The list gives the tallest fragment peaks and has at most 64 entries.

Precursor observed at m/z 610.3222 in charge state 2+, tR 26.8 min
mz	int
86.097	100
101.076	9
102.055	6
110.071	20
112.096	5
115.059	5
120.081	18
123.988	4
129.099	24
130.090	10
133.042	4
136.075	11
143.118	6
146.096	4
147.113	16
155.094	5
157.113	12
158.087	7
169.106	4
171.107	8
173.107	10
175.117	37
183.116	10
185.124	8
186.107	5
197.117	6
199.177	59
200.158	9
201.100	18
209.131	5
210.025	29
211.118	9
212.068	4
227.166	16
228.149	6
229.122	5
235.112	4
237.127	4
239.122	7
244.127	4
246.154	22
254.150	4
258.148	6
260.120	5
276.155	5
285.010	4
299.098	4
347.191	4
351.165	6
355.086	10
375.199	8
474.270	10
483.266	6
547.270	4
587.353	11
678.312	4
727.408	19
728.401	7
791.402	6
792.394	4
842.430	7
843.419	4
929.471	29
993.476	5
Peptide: LLSDGM(ox)LVEAR - near certain
Mods: oxidation on M6
Calculated mass: 1218.6278 Da
Bond coverage: 7 of 10
From protein: Histone deacetylase 11 (Hdac11, Q91WA3)
Residues: 54-64
Measured neutral mass: 1218.630 Da
Order not fixed by the main ion series: S3-D4, G5-M6
Fragment matches:
- 86.097: imm. L/I
- 199.177: a2
- 175.117: y1
- 929.471: y9-64
- 246.154: y2
- 727.408: y7-64
- 587.353: y5
- 474.270: y4
- 375.199: y3
- 791.402: y7
- 102.055: imm. E
- 993.476: y9

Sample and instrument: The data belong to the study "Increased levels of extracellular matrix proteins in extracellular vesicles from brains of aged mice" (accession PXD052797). The specimen is from Mus musculus. Hemibrains collagenase-digested, differential centrifugation, sucrose gradient ultracentrifugation (EV fraction 2); 5 µg protein SDS-PAGE, three gel fractions per lane, trypsin digestion; LC-MS/MS on Q Exactive HF-X; spectral counting. Sample details: strain: C57BL/6J; material: brain extracellular vesicles. Digestion protease: trypsin.